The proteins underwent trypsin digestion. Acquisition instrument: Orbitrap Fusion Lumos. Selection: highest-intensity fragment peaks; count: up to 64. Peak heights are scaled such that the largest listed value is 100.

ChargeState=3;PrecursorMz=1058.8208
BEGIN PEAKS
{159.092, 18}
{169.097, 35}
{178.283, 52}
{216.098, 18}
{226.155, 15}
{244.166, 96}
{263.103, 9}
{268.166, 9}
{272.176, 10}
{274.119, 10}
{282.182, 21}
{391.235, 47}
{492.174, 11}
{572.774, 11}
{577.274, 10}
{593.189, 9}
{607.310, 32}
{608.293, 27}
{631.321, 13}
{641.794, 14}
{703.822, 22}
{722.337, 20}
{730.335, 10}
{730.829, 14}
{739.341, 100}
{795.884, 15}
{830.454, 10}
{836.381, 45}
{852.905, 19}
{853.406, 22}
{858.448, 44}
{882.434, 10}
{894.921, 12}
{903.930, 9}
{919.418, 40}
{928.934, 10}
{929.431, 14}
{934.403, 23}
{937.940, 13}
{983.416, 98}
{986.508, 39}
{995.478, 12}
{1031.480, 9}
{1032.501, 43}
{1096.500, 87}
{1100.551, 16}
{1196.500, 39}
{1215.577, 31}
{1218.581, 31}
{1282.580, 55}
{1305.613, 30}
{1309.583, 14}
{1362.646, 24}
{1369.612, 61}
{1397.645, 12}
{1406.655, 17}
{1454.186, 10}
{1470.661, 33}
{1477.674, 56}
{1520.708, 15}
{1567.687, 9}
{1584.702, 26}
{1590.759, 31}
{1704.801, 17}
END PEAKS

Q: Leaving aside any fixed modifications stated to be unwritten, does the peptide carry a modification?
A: Yep: oxidation on M21.

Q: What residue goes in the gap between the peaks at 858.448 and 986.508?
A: Gap 128.060: glutamine (Q), residue mass 128.059.

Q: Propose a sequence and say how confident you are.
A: APLPDHGGIQNDFDLNTSWIM(+15.99)NDSEFPK (prob. 0.99)

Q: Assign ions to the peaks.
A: Imm-W at 159.092; b2 at 169.097; internal NT at 216.098; y2-H2O at 226.155; y2 at 244.166; internal DF at 263.103; internal SW at 274.119; b3 at 282.182; y3 at 391.235; internal NDFD at 492.174; internal PDHGGI at 577.274; y5 at 607.310; b12(2+) at 608.293; b6 at 631.321; y10(2+) at 641.794; y6 at 722.337; b14-H2O(2+) at 730.335; b14-NH3(2+) at 730.829; b14(2+) at 739.341; b15(2+) at 795.884; a9 at 830.454; y7 at 836.381; b16(2+) at 852.905; b16(2+) iso1 at 853.406; b9 at 858.448; b17-NH3(2+) at 894.921; y8-CH4SO at 919.418; b18-H2O(2+) at 937.940; y8 at 983.416; b10 at 986.508; b19-NH3(2+) at 1031.480; y9-CH4SO at 1032.501; y9 at 1096.500; b11 at 1100.551; b12 at 1215.577; y10-CH4SO at 1218.581; y10 at 1282.580; y11-CH4SO at 1305.613; b13 at 1362.646; y11 at 1369.612; y12-CH4SO at 1406.655; y12 at 1470.661; b14 at 1477.674; y13-CH4SO at 1520.708; y13-NH3 at 1567.687; y13 at 1584.702; b15 at 1590.759; b16 at 1704.801

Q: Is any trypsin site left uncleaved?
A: The peptide contains none.

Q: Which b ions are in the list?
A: b2, b3, b6, b9, b10, b11, b12, b13, b14, b15 and b16.

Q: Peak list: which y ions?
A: y2, y3, y5, y6, y7, y8, y9, y10, y11, y12 and y13.

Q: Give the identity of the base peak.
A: It is b14(2+) at m/z 739.341: the first 14 residues (APLPDHGGIQNDFD), charge 2+.